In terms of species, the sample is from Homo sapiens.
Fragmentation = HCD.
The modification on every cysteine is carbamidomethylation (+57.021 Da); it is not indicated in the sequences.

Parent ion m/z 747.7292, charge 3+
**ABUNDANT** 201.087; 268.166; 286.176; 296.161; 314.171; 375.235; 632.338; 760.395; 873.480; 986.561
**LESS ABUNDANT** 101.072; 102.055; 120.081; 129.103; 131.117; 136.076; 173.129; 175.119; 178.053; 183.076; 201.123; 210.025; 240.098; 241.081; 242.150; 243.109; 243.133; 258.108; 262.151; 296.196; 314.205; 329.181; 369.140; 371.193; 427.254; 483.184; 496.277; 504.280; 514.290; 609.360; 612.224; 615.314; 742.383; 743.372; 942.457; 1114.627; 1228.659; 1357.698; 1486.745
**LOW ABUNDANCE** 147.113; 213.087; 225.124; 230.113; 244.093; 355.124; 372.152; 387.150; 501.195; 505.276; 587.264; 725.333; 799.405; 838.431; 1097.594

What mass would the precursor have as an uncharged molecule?
By the relation M = (m/z − 1.00728) × 3, M is 2240.166 Da.

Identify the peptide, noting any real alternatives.
(+42.01)-ASLLSLQEENQLLQQELSR
Certainty: 0.99

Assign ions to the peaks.
175.12 y1 | 262.15 y2 | 375.24 y3 | 504.28 y4 | 632.34 y5 | 760.40 y6 | 873.48 y7 | 986.56 y8 | 1114.63 y9 | 1228.66 y10 | 1357.70 y11 | 1486.75 y12 | 201.09 b2 | 314.17 b3 | 427.25 b4 | 514.29 b5 | 615.31 y5-NH3 | 742.38 y6-H2O | 743.37 y6-NH3 | 1097.59 y9-NH3 | 799.41 y13-NH3²⁺ | 183.08 b2-H2O | 296.16 b3-H2O | 496.28 b5-H2O | 609.36 b6-H2O | 286.18 a3 | 173.13 int SL-CO | 201.12 int SL | 225.12 int EL-H2O | 230.11 int QE-CO | 240.10 int QE-H2O | 242.15 int LQ | 243.11 int NQ | 243.13 int EL | 244.09 int EN | 258.11 int QE | 296.20 int SLL-H2O | 314.21 int SLL | 329.18 int SLQ | 369.14 int QEE-H2O | 371.19 int LQE | 372.15 int ENQ | 387.15 int QEE | 501.20 int QEEN | 101.07 immonium Q | 102.06 immonium E

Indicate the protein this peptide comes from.
Rootletin (CROCC, Q5TZA2), residues 74 to 92.